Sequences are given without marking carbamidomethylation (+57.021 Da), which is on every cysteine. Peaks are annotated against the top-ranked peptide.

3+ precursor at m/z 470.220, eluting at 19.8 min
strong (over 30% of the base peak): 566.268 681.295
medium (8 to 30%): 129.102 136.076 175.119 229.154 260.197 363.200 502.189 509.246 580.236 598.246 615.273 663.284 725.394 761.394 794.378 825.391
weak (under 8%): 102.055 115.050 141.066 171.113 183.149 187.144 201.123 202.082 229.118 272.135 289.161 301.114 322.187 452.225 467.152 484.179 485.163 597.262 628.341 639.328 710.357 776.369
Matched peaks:
- y1 +R, 175.119
- y2 +N, 289.161
- y3 +Y, 452.225
- y4 +G, 509.246
- y5 +G, 566.268
- y6 +D, 681.295
- y7 +I, 794.378
- b2 +GG, 115.050
- b4 +AD, 301.114
- b6 +SN, 502.189
- b7 +L, 615.273
- y2-NH3, 272.135
- y6-H2O, 663.284
- y7-H2O, 776.369
- b6-H2O, 484.179
- b6-NH3, 485.163
- b7-H2O, 597.262
- b7-NH3, 598.246
- int(ID-CO), 201.123
- int(SN), 202.082
- int(ID), 229.118
- imm. Y, 136.076
Plausible peptides:
1. GGADSNLIDGGYNR (prob. 99%)
Mods: none
Theoretical neutral mass: 1407.6379 Da
Intensity explained: 68%
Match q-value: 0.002
Observed mass: 1407.638 Da
Stretches of unproven order: A3-D4, S5-N6

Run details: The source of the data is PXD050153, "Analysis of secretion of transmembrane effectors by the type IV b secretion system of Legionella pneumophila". The sample was obtained from Legionella pneumophila. Enzyme used for proteolysis: trypsin. Measured on Q Exactive (HCD).